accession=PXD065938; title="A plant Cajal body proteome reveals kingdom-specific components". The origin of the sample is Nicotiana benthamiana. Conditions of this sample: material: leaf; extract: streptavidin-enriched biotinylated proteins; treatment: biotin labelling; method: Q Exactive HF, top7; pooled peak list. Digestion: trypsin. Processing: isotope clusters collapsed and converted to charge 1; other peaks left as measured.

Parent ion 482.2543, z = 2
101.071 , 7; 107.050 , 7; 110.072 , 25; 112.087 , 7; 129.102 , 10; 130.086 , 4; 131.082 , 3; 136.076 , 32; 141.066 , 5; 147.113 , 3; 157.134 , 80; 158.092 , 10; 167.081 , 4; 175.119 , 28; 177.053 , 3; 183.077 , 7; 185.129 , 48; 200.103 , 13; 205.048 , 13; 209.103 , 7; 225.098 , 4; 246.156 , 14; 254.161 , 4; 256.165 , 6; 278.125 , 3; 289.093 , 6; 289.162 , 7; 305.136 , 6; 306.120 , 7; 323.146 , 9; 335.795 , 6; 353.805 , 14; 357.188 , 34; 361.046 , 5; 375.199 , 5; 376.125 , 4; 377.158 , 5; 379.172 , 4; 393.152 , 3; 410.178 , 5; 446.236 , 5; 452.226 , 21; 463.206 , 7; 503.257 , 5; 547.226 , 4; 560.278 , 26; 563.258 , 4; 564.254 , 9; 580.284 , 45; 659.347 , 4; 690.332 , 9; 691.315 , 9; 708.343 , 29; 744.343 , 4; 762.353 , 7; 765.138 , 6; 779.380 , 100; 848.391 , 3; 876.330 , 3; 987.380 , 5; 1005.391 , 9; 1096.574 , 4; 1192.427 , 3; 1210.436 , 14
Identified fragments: imm Q = 101.071, imm R-NH3 = 112.087, imm Y = 136.076, a(2)+ = 157.134, y(1)-NH3+ = 158.092, y(1)+ = 175.119, b(2)+ = 185.129, internal AQ = 200.103, b(3)+ = 256.165, y(2)+ = 289.162, y(3)+ = 452.226, y(4)-NH3+ = 563.258, y(4)+ = 580.284, y(5)-NH3+ = 691.315, y(5)+ = 708.343, y(6)-NH3+ = 762.353, y(6)+ = 779.380
Rank 1: ALAQQYNR
Posterior probability: 0.99
Modifications: none
Cleavages seen: 6 of 7
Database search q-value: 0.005
Precursor neutral mass: 962.494 Da
Residues whose order the peaks leave open: A1-L2